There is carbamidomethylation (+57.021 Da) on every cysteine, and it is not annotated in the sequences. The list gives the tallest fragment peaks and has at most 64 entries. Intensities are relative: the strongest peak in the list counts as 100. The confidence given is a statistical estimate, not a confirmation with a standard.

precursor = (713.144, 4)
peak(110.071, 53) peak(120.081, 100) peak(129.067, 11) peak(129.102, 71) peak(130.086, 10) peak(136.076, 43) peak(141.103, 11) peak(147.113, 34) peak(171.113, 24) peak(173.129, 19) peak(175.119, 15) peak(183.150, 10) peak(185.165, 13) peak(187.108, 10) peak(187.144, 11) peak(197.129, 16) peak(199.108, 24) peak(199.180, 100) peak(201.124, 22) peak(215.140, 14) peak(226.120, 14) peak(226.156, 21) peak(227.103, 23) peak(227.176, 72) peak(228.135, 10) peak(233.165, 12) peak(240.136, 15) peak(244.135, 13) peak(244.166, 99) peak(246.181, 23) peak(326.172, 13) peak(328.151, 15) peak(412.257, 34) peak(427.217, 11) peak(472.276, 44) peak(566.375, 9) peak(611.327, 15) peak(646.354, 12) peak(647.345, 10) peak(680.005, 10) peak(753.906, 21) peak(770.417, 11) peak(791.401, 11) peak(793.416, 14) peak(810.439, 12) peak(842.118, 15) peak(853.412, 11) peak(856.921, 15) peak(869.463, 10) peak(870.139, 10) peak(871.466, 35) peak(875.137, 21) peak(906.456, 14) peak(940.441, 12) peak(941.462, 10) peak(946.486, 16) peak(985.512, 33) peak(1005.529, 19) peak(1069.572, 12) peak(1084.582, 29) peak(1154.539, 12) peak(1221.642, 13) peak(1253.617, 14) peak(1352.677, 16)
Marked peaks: 110.071 = Imm-H | 120.081 = Imm-F | 129.102 = y1-H2O | 130.086 = y1-NH3 | 147.113 = y1 | 173.129 = internal SL-CO | 187.144 = internal IT-CO | 197.129 = internal IT-H2O | 199.180 = a2 | 201.124 = internal SL | 215.140 = internal IT | 226.120 = internal PQ | 226.156 = y2-H2O | 227.176 = b2 | 244.166 = y2 | 412.257 = y4 | 611.327 = y11^2 | 646.354 = y6 | 753.906 = y14^2 | 810.439 = y15^2 | 842.118 = y23^3 | 869.463 = b24^3 | 871.466 = y8 | 875.137 = y24^3 | 985.512 = y9 | 1005.529 = y18^2 | 1069.572 = y19^2 | 1084.582 = y10 | 1221.642 = y11
Plausible peptides:
1) ILVGSLEKNEFITLAHVNPQSFPAPK - very strong
Molecular formula: C132H209N33O37 | Matched intensity: 64% | Cleavages seen: 14 of 25 | Measured neutral mass: 2848.547 Da

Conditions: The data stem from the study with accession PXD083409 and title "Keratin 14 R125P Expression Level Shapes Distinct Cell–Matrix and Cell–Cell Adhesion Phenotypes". Species sampled: Homo sapiens. Sample conditions: material: integrin adhesion complexes from keratinocytes; time: 72 h culture; extract: DTBP-crosslinked integrin adhesion complex isolation, in-gel trypsin digestion. Proteolysis was carried out with trypsin. Acquisition instrument: Q Exactive HF.